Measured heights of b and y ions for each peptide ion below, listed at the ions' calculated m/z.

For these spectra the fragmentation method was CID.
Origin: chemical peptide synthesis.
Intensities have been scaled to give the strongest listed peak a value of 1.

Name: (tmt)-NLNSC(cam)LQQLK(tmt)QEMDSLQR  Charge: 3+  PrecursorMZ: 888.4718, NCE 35
344.213 = 0.06 <b1>,
416.262 = 0.01 <y3>,
457.297 = 0.04 <b2>,
503.294 = 0.44 <y4>,
571.340 = 0.06 <b3>,
618.321 = 0.03 <y5>,
658.372 = 0.03 <b4>,
682.364 = 0.04 <y9++>,
738.906 = 0.04 <y10++>,
749.361 = 0.09 <y6>,
802.935 = 0.03 <y11++>,
818.403 = 0.07 <b5>,
829.477 = 0.19 <b10++>,
866.964 = 0.11 <y12++>,
878.404 = 0.04 <y7>,
893.506 = 0.05 <b11++>,
923.506 = 0.03 <y13++>,
931.487 = 0.05 <b6>,
958.027 = 0.18 <b12++>,
1003.522 = 0.05 <y14++>,
1006.462 = 0.05 <y8>,
1023.547 = 0.08 <b13++>,
1047.038 = 0.03 <y15++>,
1059.545 = 0.07 <b7>,
1081.061 = 1.00 <b14++>,
1104.059 = 0.07 <y16++>,
1124.577 = 0.07 <b15++>,
1160.601 = 0.09 <y17++>,
1181.119 = 0.03 <b16++>,
1187.604 = 0.05 <b8>,
1245.148 = 0.14 <b17++>,
1300.688 = 0.04 <b9>,
1363.720 = 0.03 <y9>,
1476.804 = 0.01 <y10>

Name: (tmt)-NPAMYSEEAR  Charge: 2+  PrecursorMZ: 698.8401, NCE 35
246.156 = 0.36 <y2>,
344.213 = 0.62 <b1>,
375.199 = 0.15 <y3>,
441.266 = 0.03 <b2>,
504.241 = 0.02 <y4>,
512.303 = 0.14 <b3>,
527.237 = 0.01 <y9++>,
591.273 = 0.06 <y5>,
643.344 = 0.26 <b4>,
754.337 = 0.11 <y6>,
806.407 = 0.19 <b5>,
885.377 = 0.09 <y7>,
893.439 = 0.09 <b6>,
956.414 = 0.04 <y8>,
1022.481 = 0.24 <b7>,
1053.467 = 1.00 <y9>,
1151.524 = 0.60 <b8>,
1222.561 = 0.11 <b9>

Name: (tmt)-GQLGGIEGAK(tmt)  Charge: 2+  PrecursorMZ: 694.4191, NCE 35
287.192 = 0.15 <b1>,
376.276 = 0.35 <y1>,
415.250 = 0.54 <b2>,
447.313 = 0.08 <y2>,
504.334 = 1.00 <y3>,
528.334 = 0.41 <b3>,
585.356 = 0.28 <b4>,
633.377 = 0.48 <y4>,
642.377 = 0.27 <b5>,
746.461 = 0.15 <y5>,
755.461 = 0.41 <b6>,
803.482 = 0.28 <y6>,
860.504 = 0.88 <y7>,
884.504 = 0.82 <b7>,
941.525 = 0.16 <b8>,
973.588 = 0.39 <y8>,
1012.562 = 0.30 <b9>,
1101.646 = 0.08 <y9>

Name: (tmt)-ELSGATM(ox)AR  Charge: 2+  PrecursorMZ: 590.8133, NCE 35
359.213 = 0.01 <b1>,
472.297 = 0.01 <b2>,
559.329 = 1.00 <b3>,
822.414 = 0.01 <y8>

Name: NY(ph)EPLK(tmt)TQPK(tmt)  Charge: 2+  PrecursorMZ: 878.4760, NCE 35
358.080 = 0.08 <b2>,
376.276 = 0.30 <y1>,
473.328 = 1.00 <y2>,
487.122 = 0.09 <b3>,
530.350 = 0.38 <y5++>,
578.286 = 0.01 <b7++>,
584.175 = 0.23 <b4>,
586.892 = 0.04 <y6++>,
601.387 = 0.14 <y3>,
635.418 = 0.95 <y7++>,
642.315 = 0.03 <b8++>,
690.842 = 0.32 <b9++>,
697.259 = 0.24 <b5>,
699.940 = 0.24 <y8++>,
702.435 = 0.46 <y4>,
821.455 = 0.48 <y9++>,
1054.517 = 0.35 <b6>,
1059.693 = 0.30 <y5>,
1155.565 = 0.05 <b7>,
1172.777 = 0.02 <y6>,
1269.829 = 0.10 <y7>,
1283.623 = 0.35 <b8>,
1380.676 = 0.07 <b9>,
1398.872 = 0.05 <y8>

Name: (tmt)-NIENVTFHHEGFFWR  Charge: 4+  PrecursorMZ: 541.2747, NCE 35
344.213 = 0.05 <b1>,
361.198 = 0.03 <y2>,
421.203 = 0.04 <y6++>,
441.233 = 0.01 <b9+++>,
455.216 = 0.11 <y10+++>,
457.297 = 0.27 <b2>,
484.247 = 0.02 <b10+++>,
488.239 = 0.09 <y11+++>,
489.733 = 0.03 <y7++>,
503.255 = 0.02 <b11+++>,
508.267 = 0.05 <y3>,
526.253 = 0.19 <y12+++>,
552.277 = 0.02 <b12+++>,
558.262 = 0.12 <y8++>,
586.340 = 0.16 <b3>,
592.817 = 0.02 <b8++>,
601.300 = 0.01 <b13+++>,
606.962 = 0.01 <y14+++>,
631.796 = 0.33 <y9++>,
655.335 = 0.02 <y4>,
661.346 = 0.03 <b9++>,
663.327 = 0.01 <b14+++>,
682.320 = 1.00 <y10++>,
700.383 = 0.25 <b4>,
712.357 = 0.04 <y5>,
731.854 = 0.19 <y11++>,
788.876 = 0.39 <y12++>,
799.451 = 0.04 <b5>,
841.399 = 0.02 <y6>,
853.397 = 0.01 <y13++>,
978.458 = 0.03 <y7>

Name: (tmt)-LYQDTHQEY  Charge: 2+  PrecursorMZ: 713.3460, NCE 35
343.254 = 0.02 <b1>,
439.182 = 0.04 <y3>,
494.258 = 0.12 <b6++>,
506.318 = 0.02 <b2>,
558.288 = 0.61 <b7++>,
576.241 = 0.04 <y4>,
622.809 = 1.00 <b8++>,
634.376 = 0.02 <b3>,
677.289 = 0.20 <y5>,
749.403 = 0.45 <b4>,
792.316 = 0.01 <y6>,
850.451 = 0.12 <b5>,
987.510 = 0.23 <b6>,
1083.438 = 0.01 <y8>

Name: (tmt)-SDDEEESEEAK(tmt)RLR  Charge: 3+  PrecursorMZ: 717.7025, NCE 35
288.203 = 0.08 <y2>,
317.202 = 0.04 <b1>,
432.229 = 0.42 <b2>,
436.803 = 0.31 <y5++>,
501.324 = 0.27 <y6++>,
547.256 = 0.77 <b3>,
565.846 = 0.04 <y7++>,
609.362 = 0.81 <y8++>,
673.883 = 0.69 <y9++>,
676.299 = 0.35 <b4>,
738.404 = 0.31 <y10++>,
802.926 = 1.00 <y11++>,
805.341 = 0.35 <b5>,
854.402 = 0.08 <b11++>,
860.439 = 0.77 <y12++>,
917.953 = 0.08 <y13++>,
932.452 = 0.23 <b12++>,
934.384 = 0.38 <b6>,
988.994 = 0.69 <b13++>,
1021.416 = 0.04 <b7>,
1150.458 = 0.15 <b8>,
1279.501 = 0.19 <b9>

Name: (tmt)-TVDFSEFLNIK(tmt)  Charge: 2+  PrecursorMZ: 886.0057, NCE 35
331.218 = 0.13 <b1>,
376.276 = 0.32 <y1>,
430.286 = 0.14 <b2>,
432.281 = 0.01 <y5++>,
489.360 = 0.17 <y2>,
545.313 = 1.00 <b3>,
603.403 = 0.26 <y3>,
692.382 = 0.13 <b4>,
716.487 = 0.14 <y4>,
720.900 = 0.02 <y10++>,
779.414 = 0.11 <b5>,
863.555 = 0.38 <y5>,
908.456 = 0.20 <b6>,
992.598 = 0.09 <y6>,
1055.525 = 0.20 <b7>,
1079.630 = 0.21 <y7>,
1168.609 = 0.19 <b8>,
1226.698 = 0.68 <y8>,
1282.652 = 0.17 <b9>,
1341.725 = 0.21 <y9>,
1395.736 = 0.19 <b10>,
1440.794 = 0.09 <y10>